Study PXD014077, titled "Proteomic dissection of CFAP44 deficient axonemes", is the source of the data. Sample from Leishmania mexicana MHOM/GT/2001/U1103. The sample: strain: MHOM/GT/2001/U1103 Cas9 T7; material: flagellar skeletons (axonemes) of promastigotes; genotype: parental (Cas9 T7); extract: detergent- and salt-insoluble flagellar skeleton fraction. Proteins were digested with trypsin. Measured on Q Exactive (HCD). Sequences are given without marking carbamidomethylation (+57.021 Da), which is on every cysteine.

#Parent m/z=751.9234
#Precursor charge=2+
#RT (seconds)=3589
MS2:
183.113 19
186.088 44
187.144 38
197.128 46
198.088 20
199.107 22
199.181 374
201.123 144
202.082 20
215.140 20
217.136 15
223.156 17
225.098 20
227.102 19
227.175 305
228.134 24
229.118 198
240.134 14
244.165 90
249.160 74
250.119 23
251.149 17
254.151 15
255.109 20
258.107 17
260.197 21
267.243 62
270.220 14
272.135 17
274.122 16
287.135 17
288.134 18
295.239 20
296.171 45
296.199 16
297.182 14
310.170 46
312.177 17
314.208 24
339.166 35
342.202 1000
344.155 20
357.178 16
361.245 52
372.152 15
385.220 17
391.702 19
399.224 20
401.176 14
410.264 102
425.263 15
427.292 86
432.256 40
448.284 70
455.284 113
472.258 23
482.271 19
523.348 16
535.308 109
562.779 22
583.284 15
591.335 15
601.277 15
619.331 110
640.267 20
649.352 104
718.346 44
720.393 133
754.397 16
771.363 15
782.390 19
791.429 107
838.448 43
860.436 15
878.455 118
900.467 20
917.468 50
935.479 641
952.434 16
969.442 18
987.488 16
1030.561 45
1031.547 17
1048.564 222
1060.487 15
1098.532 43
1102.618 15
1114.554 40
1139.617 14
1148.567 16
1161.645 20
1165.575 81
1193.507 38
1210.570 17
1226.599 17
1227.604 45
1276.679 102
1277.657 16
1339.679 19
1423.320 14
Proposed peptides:
#1 LLDLLGSAANSSTLK, probability 99%
Mods: none | Calculated mass: 1501.8352 Da | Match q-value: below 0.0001 | Protein match: Adenylosuccinate synthetase (LMXM_13_1190, E9APE3) | Residues: 285-299 | Taxon: Leishmania mexicana | Residues whose order the peaks leave open: L14-K15
Assignments:
mz,ion
260.197,y2
361.245,y3
535.308,y5
649.352,y6
720.393,y7
791.429,y8
878.455,y9
935.479,y10
1048.564,y11
1161.645,y12
1276.679,y13
227.175,b2
342.202,b3
455.284,b4
917.468,y10-H2O
1030.561,y11-H2O
199.181,a2
314.208,a3
427.292,a4
186.088,internal AN
187.144,internal TL-CO
197.128,internal TL-H2O
201.123,internal LD-CO
202.082,internal NS
215.140,internal TL
229.118,internal LD
287.135,internal GSAA
344.155,internal SAAN
399.224,internal DLLG